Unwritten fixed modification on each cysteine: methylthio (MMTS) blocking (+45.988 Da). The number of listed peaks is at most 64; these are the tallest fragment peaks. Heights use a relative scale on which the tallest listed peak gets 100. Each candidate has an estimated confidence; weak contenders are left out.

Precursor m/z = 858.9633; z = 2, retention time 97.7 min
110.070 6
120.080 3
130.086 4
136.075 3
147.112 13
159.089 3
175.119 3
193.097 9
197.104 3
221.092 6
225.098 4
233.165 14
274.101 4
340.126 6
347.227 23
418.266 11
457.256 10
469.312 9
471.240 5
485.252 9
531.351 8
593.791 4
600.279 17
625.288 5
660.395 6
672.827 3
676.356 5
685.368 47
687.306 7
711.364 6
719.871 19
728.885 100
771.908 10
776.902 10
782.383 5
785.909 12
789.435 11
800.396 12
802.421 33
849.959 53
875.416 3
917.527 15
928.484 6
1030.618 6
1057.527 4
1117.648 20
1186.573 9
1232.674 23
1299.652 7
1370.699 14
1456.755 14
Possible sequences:
* LFSHDSLKEELASLK: 80%
* LFSHDSLKEELASIK: 20%
The I/L forms fit the peaks equally well.
Precursor neutral mass: 1715.912 Da
Fragment matches for the first candidate: 728.885 [y13++]; 849.959 [precursor-H2O++]; 685.368 [y12++]; 802.421 [y14++]; 1232.674 [y11]; 347.227 [y3]; 1117.648 [y10]; 719.871 [y13-H2O++]; 600.279 [b5]; 917.527 [y8]; 1456.755 [y13]; 233.165 [a2]; 1370.699 [b12]; 147.112 [y1]; 785.909 [b14++]; 800.396 [b7]; 418.266 [y4]; 789.435 [y7]; 776.902 [b14-H2O++]; 457.256 [a4]; 485.252 [b4]; 1186.573 [b10]; 531.351 [y5]; 687.306 [b6]; 1299.652 [b11]; 340.126 [int. SHD]; 1030.618 [y9]; 110.070 [Imm-H]; 660.395 [y6]; 928.484 [b8]; 782.383 [b7-H2O]; 676.356 [y12-H2O++]; 225.098 [int. SH]; 593.791 [b10++]; 130.086 [y1-NH3]; 1057.527 [b9]; 120.080 [Imm-F]; 197.104 [int. SH-CO]

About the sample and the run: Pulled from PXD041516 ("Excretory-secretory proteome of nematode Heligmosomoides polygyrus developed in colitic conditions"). Sample source (organism): Heligmosomoides polygyrus bakeri. Conditions of this sample: material: excretory-secretory products; time: L4 stage (6 days post infection). The peptides come from proteins digested with trypsin. Measured on LTQ Orbitrap Elite.